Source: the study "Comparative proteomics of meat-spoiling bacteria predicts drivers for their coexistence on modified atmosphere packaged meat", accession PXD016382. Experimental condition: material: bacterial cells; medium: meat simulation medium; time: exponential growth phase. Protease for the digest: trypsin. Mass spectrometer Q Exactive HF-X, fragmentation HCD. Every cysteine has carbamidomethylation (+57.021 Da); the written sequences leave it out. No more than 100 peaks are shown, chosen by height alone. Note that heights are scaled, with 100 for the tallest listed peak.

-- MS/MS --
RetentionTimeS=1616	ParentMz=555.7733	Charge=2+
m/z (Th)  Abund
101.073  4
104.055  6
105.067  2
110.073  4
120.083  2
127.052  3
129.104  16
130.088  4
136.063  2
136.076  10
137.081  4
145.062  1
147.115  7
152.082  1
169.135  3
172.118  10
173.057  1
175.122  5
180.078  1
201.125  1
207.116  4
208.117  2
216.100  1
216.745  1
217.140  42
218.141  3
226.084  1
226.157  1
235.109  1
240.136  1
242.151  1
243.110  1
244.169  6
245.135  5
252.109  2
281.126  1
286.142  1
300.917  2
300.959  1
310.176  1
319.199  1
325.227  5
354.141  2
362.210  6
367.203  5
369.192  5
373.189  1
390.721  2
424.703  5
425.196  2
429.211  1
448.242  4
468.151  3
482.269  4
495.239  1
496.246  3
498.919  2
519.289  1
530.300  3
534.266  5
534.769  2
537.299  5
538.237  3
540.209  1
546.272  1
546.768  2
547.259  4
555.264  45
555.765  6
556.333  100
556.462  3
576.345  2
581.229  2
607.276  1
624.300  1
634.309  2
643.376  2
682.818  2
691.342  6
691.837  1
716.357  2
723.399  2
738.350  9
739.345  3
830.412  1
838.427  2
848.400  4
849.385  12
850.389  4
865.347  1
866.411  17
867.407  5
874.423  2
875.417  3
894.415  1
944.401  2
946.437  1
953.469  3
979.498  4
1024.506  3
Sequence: MIQNQEGYK
Confidence: 99%
Formula: C47H75N13O16S
Theoretical neutral mass: 1109.5175 Da
Precursor error: +13.0 ppm
Matched intensity: 36%
Source protein: Magnesium transporter (CKN69_12575, A0A2R8A1N5)
Position in protein: 120-128
Precursor neutral mass: 1109.532 Da
Residues the ladder does not order: none
Ion assignments: 147.115 y1 +K, 310.176 y2 +Y, 367.203 y3 +G, 496.246 y4 +E, 624.300 y5 +Q, 738.350 y6 +N, 866.411 y7 +Q, 979.498 y8 +I, 245.135 b2 +MI, 129.104 y1-H2O, 130.088 y1-NH3, 607.276 y5-NH3, 848.400 y7-H2O, 849.385 y7-NH3, 424.703 y7-H2O++, 425.196 y7-NH3++, 217.140 a2, 546.768 parent-H2O++, 547.259 parent-NH3++, 242.151 internal IQ, 243.110 internal QN, 101.073 imm(Q), 104.055 imm(M), 136.076 imm(Y), 218.141 a2 iso1, 850.389 y7-NH3 iso1, 867.407 y7 iso1